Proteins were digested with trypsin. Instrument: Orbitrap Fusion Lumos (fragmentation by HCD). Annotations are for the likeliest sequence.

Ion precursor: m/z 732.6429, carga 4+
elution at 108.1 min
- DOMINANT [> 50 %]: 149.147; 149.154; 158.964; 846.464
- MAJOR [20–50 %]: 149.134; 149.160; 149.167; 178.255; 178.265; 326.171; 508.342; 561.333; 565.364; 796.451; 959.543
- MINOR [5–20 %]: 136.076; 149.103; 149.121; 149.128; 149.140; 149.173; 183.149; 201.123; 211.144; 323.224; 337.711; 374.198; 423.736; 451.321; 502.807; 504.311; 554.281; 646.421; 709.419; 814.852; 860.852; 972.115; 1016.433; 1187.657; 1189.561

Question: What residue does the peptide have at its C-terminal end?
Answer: That is lysine (K).

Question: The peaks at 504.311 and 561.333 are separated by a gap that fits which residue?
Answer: Measured gap 57.022 versus residue mass 57.021: a match to glycine (G).

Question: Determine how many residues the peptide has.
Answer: A total of 23 residues.

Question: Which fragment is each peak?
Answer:
m/z 451.32: y1
m/z 508.34: y2
m/z 565.36: y3
m/z 709.42: y5
m/z 796.45: y6
m/z 1189.56: y9
m/z 504.31: b2
m/z 561.33: b3
m/z 846.46: b6
m/z 959.54: b7
m/z 1187.66: b9
m/z 326.17: IDP internal
m/z 554.28: PLIDD internal
m/z 136.08: imm Y

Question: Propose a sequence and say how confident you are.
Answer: [TMTpro]-AQGLGDIIDIDPLIDDYSGSGGK[TMTpro] [very strong, 99%]

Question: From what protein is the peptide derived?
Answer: Kinesin-like protein KIF1B (Kif1b, Q60575), residues 385 to 407.

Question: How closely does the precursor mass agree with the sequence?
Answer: Calculation gives m/z 732.6428, hence an error of +0.1 ppm.

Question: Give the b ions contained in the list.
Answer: b2, b3, b6, b7 and b9.

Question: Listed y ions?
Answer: y1, y2, y3, y5, y6 and y9.